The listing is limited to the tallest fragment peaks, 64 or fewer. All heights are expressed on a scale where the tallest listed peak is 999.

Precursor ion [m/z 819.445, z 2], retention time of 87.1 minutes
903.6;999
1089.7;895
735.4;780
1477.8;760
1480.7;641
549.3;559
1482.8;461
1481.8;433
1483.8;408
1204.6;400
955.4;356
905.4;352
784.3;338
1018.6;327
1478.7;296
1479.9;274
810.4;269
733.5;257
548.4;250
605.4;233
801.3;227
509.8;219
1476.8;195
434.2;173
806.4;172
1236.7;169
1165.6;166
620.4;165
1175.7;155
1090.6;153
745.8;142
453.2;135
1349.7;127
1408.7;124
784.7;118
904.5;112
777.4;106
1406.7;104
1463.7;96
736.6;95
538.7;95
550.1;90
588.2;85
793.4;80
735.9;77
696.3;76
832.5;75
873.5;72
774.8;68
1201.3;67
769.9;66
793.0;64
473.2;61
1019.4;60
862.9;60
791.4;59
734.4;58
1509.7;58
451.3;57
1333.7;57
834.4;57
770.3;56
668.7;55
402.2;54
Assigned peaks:
402.2  y4
473.2  y5
733.5  y7
832.5  y8
903.6  y9
1018.6  y10
509.8  y10(2+)
1089.7  y11
1204.6  y12
434.2  b1
549.3  b2
735.4  b4
806.4  b5
905.4  b6
1165.6  b8
1236.7  b9
1349.7  b10
1406.7  b11
1463.7  b12
620.4  b3 or y6
810.4  p-18(2+)
550.1  b2 isotope
734.4  y7 isotope
904.5  y9 isotope
1019.4  y10 isotope
1090.6  y11 isotope
Leading candidate: (tmtpro)-EDADAVLFAIGGR (0.99)
Modifications: a TMTpro tag on the N-terminus
Calculated monoisotopic mass: 1636.8745 Da
Intensity explained: 50%
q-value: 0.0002
Source protein: Lipoprotein (KY5_5203c, A0A291QET4)
Residues: 207-219
Protein's organism: Streptomyces formicae
Order taken from the database: L7-F8

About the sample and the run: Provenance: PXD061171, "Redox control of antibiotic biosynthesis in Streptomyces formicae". The sample comes from Streptomyces formicae. Digestion enzyme: trypsin. Spectra were recorded on Orbitrap Eclipse using CID fragmentation. Low-resolution MS/MS; allow 0.5 m/z on fragment masses.